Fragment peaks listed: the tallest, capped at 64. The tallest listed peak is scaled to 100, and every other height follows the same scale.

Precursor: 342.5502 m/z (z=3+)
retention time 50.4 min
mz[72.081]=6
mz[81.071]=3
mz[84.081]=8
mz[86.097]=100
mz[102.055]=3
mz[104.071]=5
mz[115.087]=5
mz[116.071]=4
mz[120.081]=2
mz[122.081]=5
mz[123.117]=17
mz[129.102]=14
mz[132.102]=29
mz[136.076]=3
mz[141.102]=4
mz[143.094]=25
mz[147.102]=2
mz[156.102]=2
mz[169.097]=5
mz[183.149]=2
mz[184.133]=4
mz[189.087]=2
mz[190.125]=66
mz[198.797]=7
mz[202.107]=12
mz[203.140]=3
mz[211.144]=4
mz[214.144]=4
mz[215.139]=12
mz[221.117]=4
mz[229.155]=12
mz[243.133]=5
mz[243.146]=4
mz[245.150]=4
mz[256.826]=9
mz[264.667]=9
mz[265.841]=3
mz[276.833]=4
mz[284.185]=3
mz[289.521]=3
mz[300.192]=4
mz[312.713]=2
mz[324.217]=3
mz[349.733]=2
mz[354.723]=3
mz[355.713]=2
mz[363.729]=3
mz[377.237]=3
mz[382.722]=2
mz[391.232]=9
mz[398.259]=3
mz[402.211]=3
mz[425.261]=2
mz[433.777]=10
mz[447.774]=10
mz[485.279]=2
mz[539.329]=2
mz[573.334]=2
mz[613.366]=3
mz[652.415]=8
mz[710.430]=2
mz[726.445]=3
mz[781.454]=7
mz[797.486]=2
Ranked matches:
1) KGLKEGIPAL (low)
2) LEKNKIPAL (very low)
Different peptides fit this precursor.
What each peak is, taking the likeliest candidate:
84.081: immonium K-NH3
86.097: immonium L/I
102.055: immonium E
132.102: y1
141.102: b3-H2O(2+)
169.097: b2-NH3
203.140: y2
300.192: y3
354.723: b7-H2O(2+)
363.729: b7(2+)
447.774: b9(2+)
613.366: b6
726.445: b7

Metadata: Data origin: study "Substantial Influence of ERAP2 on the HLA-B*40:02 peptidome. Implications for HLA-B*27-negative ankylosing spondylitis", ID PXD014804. The sample was sourced from Homo sapiens. Sample details: strain: HMy2.C1R transfected with HLA-B*40:02; material: B lymphoblastoid cells; extract: HLA class I-bound peptides (W6/32 immunoaffinity, acid elution). No enzymatic digestion preceded the measurement of these peptides. Instrument: Q Exactive, HCD.